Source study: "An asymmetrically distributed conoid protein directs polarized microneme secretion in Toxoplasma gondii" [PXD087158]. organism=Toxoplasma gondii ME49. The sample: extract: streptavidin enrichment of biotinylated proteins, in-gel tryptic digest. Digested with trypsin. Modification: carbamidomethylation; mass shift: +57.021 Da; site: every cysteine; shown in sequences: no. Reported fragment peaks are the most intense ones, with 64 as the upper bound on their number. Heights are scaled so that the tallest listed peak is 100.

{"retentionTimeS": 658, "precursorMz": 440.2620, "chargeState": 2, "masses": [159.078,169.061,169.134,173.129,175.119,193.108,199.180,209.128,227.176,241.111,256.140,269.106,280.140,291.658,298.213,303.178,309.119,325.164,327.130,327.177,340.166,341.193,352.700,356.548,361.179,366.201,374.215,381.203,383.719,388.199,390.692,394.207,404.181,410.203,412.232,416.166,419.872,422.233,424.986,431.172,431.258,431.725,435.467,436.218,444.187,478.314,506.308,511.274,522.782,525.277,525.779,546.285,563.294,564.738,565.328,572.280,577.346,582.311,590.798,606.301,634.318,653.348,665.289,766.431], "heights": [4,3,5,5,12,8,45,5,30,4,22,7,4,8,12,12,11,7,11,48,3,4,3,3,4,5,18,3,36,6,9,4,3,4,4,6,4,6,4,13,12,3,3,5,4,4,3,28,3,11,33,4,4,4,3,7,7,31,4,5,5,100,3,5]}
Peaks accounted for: y_1 = 175.119; y_3 = 303.178; y_4 = 374.215; y_5 = 511.274; y_5++ = 256.140; y_6 = 582.311; y_6++ = 291.658; y_7 = 653.348; y_7++ = 327.177; y_8 = 766.431; y_8++ = 383.719; b_2 = 227.176; b_3 = 298.213; b_5 = 506.308; b_6 = 577.346; a_2 = 199.180; a_5 = 478.314; precursor-H2O++ = 431.258; AAH internal = 280.140
Best match: LLAAHAGAR
Posterior probability: 99%
PTMs: none | Molecular formula: C38H66N14O10 | Error: +0.9 ppm | Backbone bonds with an ion: 7 of 8 | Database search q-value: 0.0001 | Species: Toxoplasma gondii | Residues the ladder does not order: G7-A8